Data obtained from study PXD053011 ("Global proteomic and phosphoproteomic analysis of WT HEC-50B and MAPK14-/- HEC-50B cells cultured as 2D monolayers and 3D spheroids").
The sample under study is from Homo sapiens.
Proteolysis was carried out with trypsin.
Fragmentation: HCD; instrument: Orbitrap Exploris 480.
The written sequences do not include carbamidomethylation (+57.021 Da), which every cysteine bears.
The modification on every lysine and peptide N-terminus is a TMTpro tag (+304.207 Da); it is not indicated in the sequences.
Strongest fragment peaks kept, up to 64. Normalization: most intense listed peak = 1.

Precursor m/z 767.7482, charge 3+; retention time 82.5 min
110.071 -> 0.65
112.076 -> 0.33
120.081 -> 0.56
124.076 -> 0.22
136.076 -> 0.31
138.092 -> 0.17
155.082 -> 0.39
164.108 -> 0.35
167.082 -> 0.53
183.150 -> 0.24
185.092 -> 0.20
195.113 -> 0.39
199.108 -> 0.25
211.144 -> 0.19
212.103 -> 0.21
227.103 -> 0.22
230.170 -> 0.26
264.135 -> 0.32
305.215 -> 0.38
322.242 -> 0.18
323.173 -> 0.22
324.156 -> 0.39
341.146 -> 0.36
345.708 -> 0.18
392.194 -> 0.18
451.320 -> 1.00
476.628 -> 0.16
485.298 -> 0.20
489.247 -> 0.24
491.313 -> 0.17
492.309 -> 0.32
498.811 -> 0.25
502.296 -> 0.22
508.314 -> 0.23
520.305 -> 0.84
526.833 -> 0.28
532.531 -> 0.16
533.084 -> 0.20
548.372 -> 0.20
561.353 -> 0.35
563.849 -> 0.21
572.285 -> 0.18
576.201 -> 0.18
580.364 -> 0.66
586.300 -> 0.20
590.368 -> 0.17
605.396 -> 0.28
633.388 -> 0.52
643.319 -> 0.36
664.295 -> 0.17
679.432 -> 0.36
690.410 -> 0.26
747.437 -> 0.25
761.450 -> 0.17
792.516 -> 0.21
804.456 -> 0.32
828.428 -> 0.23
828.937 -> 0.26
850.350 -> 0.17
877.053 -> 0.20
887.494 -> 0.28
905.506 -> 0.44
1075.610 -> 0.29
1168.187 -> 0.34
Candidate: GGTLGGGTLGPPSPPGAPSPPEP
Confidence in the match: 0.80
Also possible: -
What each peak is: 520.305 [b3] | 633.388 [b4] | 905.506 [b8] | 324.156 [y3-H2O] | 305.215 [cleaved tag] | 492.309 [a3] | 804.456 [b7] | 1075.610 [b10] | 605.396 [a4] | 887.494 [b8-H2O] | 690.410 [b5] | 747.437 [b6] | 502.296 [b3-H2O] | 323.173 [int PPGA] | 227.103 [y2-H2O]